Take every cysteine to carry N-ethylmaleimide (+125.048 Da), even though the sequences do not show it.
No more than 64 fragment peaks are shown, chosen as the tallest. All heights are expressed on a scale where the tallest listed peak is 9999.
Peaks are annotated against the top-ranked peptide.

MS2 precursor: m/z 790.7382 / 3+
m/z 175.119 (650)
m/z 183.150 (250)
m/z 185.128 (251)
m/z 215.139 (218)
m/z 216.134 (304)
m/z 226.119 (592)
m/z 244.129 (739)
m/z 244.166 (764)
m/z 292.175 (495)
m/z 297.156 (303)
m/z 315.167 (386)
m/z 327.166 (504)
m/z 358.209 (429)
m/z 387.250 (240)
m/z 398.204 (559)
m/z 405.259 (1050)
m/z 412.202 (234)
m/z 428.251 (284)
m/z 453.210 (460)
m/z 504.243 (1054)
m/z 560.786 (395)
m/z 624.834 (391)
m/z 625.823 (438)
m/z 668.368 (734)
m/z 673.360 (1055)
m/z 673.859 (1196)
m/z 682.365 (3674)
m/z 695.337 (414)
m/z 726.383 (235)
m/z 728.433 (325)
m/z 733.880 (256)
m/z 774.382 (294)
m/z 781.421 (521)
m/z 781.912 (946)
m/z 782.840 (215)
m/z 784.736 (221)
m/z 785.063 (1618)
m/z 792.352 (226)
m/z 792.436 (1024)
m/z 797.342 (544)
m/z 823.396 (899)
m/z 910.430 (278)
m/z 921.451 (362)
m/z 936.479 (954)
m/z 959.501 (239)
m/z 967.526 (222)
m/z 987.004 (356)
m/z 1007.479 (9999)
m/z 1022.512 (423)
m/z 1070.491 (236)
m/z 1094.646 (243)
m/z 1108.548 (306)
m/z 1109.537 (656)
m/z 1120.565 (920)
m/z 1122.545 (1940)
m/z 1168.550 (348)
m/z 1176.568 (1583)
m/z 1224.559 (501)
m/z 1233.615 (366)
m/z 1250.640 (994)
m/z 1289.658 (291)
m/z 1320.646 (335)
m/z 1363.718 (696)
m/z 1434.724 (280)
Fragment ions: 175.119 [y1], 185.128 [internal-IA], 215.139 [internal-LT], 216.134 [internal-DK-CO], 244.129 [internal-DK], 315.167 [internal-ADK], 327.166 [b3], 398.204 [b4], 412.202 [b8++], 428.251 [internal-IADK], 453.210 [y3], 504.243 [y8++], 560.786 [y9++], 624.834 [y10++], 625.823 [b12++], 673.360 [b13-H2O++], 673.859 [b13-NH3++], 682.365 [b13++], 695.337 [b7], 784.736 [parent-H2O+++], 785.063 [parent-NH3+++], 797.342 [y6], 823.396 [b8], 910.430 [y7], 936.479 [b9], 959.501 [b18++], 987.004 [y17++], 1007.479 [y8], 1108.548 [y20++], 1120.565 [y9], 1122.545 [b11], 1233.615 [b12-NH3], 1250.640 [b12], 1363.718 [b13], 1434.724 [y12]
Peptide: (+26)-KGDAPAEQIADKIPLTQDYDR
Match confidence: high
Close rivals: none in contention
Bonds covered: 13 of 20
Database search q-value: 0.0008
From protein: GTPase-GDP dissociation stimulator vimar (vimar, A1Z6S7)
Position in protein: 490-510
Observed mass: 2369.193 Da
Order not shown by the fragments: G2-D3, P5-E7, A10-D11, T16-D18, Y19-D20

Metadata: The biological material was derived from Drosophila melanogaster. Conditions of this sample: strain: S2R+; material: cells; silac mix: Hakai knockdown (heavy) vs lacZ control knockdown (light), forward. Protease: trypsin. The mass spectrometer used was Q Exactive Plus, with HCD as the fragmentation method.